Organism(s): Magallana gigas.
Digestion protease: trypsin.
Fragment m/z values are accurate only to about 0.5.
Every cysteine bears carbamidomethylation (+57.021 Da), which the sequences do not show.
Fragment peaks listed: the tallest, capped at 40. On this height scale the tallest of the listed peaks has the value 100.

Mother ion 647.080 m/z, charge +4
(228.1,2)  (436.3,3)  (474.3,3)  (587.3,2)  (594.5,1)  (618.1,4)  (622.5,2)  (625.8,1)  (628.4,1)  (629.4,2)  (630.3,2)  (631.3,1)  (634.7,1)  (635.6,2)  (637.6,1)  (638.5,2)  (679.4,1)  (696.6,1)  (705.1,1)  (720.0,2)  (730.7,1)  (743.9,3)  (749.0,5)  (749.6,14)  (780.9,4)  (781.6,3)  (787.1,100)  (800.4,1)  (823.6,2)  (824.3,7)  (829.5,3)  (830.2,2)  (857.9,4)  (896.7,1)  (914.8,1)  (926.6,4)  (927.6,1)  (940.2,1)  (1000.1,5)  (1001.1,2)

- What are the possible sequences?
  VQLSAAHSESDVDRAVDAFIEIGR
Match confidence: high

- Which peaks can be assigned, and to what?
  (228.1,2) [b2]  (436.3,3) [?]  (474.3,3) [y4]  (587.3,2) [?]  (594.5,1) [?]  (618.1,4) [b18+++]  (622.5,2) [?]  (625.8,1) [?]  (628.4,1) [?]  (629.4,2) [?]  (630.3,2) [?]  (631.3,1) [?]  (634.7,1) [?]  (635.6,2) [?]  (637.6,1) [?]  (638.5,2) [?]  (679.4,1) [?]  (696.6,1) [?]  (705.1,1) [?]  (720.0,2) [?]  (730.7,1) [?]  (743.9,3) [?]  (749.0,5) [?]  (749.6,14) [?]  (780.9,4) [?]  (781.6,3) [?]  (787.1,100) [y22+++]  (800.4,1) [?]  (823.6,2) [?]  (824.3,7) [?]  (829.5,3) [y23+++]  (830.2,2) [?]  (857.9,4) [?]  (896.7,1) [?]  (914.8,1) [?]  (926.6,4) [b18++]  (927.6,1) [?]  (940.2,1) [?]  (1000.1,5) [?]  (1001.1,2) [?]

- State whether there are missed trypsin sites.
  Uncut after R14; total 1.